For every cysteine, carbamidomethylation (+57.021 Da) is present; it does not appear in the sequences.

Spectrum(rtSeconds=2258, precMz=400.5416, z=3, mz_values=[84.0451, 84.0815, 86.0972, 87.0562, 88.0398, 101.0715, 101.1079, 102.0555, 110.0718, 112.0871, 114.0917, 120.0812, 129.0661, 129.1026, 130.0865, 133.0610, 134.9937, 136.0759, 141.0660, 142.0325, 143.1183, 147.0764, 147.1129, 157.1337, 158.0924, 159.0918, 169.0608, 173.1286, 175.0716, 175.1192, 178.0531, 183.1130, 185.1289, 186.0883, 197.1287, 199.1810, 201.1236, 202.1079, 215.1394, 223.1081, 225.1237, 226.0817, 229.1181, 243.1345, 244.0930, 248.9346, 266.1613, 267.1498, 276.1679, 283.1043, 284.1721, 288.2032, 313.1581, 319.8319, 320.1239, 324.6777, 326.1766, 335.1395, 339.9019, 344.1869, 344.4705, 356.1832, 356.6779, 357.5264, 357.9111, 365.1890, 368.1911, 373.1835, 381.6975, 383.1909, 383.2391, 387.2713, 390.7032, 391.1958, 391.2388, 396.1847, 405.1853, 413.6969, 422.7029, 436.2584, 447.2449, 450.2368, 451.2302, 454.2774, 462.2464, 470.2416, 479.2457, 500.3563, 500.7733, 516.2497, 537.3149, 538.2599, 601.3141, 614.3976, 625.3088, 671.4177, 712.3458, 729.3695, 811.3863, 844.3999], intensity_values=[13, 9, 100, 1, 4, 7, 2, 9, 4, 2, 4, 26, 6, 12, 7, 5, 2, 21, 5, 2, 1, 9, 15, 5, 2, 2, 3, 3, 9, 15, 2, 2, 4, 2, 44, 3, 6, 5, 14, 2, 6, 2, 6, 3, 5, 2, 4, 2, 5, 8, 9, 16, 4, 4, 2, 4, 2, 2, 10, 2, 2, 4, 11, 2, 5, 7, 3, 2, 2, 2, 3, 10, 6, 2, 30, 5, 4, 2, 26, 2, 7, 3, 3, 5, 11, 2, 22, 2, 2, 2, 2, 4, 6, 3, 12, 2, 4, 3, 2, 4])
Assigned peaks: 84.0451 (immonium E-H2O), 84.0815 (immonium K-NH3), 86.0972 (immonium L/I), 88.0398 (immonium D), 101.0715 (immonium Q), 101.1079 (immonium K), 102.0555 (a1), 110.0718 (immonium H), 129.1026 (y1-H2O), 130.0865 (y1-NH3), 147.1129 (y1), 215.1394 (a2), 225.1237 (b2-H2O), 243.1345 (b2), 266.1613 (y2-H2O), 284.1721 (y2), 319.8319 (y8+++), 356.6779 (y6-NH3++), 357.5264 (y9+++), 365.1890 (y6++), 383.2391 (y3), 390.7032 (y7-CH4SO++), 413.6969 (y7-H2O++), 422.7029 (y7++), 447.2449 (y8-CH4SO++), 454.2774 (y4), 470.2416 (y8-H2O++), 479.2457 (y8++), 537.3149 (y5-CH4SO), 601.3141 (y5), 712.3458 (y6-NH3), 729.3695 (y6), 844.3999 (y7)
Sequence: ELLDQM[+15.9949]AVHK (confidence 99%)
Modified residues: oxidation on M6 | Elemental formula: C51H86N14O17S | Monoisotopic mass: 1198.6016 Da | Precursor error: +1.1 ppm | Intensity explained: 47% | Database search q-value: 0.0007 | Protein match: glucuronosyltransferase (WBGene00104261, A0A2A6CW86) | Residues: 678-687 | Organism: Pristionchus pacificus | Measured neutral mass: 1198.603 Da | Residues whose order the peaks leave open: none

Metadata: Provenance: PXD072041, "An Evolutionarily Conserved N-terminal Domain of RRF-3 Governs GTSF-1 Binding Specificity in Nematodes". Species listed for the study: Caenorhabditis briggsae and Pristionchus pacificus. The sample: material: whole animals (gravid adults); genotype: wild type; treatment: IgG control (rabbit IgG); time: adult; extract: immunoprecipitation. Proteins were subjected to digestion with trypsin. The spectra come from Q Exactive Plus, and fragmentation was by HCD.